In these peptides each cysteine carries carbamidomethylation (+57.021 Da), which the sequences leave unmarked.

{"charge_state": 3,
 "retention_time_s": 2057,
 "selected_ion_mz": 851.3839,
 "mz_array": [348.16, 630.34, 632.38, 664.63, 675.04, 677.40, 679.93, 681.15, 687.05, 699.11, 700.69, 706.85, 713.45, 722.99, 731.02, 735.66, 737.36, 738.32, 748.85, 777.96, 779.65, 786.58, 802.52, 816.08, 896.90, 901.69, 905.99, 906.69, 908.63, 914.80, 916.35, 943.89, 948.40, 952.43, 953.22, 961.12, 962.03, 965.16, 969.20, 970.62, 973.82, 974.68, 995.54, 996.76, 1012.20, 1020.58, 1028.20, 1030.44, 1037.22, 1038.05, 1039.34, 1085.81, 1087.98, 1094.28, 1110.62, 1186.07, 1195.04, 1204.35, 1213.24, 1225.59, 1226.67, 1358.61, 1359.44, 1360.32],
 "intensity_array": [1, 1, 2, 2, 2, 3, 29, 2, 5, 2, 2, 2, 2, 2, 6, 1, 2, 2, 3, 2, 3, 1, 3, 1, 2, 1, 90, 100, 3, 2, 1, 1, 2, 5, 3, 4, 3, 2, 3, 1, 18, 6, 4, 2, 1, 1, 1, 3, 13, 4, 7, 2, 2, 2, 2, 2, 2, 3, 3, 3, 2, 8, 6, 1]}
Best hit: (fo)-TYSDHPEKVNKDDEEFIESNK
Est. probability: 35%
Neutral mass: 2551.130 Da
Ion assignments: 632.38 -> b5; 677.40 -> y11++; 737.36 -> y6; 779.65 -> b13++; 908.63 -> b15++; 961.12 -> y16++; 973.82 -> b16-NH3++; 995.54 -> y8; 1225.59 -> y10; 1226.67 -> y10 isotope

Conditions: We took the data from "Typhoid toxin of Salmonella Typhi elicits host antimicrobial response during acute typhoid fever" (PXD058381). The biological source of the sample is Homo sapiens. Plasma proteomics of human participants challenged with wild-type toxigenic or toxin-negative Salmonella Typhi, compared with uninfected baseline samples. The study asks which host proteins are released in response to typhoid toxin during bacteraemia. The sample: material: blood plasma, immunodepleted of 14 abundant proteins. Proteolysis: trypsin. The spectra come from LTQ Orbitrap Elite, and fragmentation was by CID. Fragment m/z values are accurate only to about 0.5.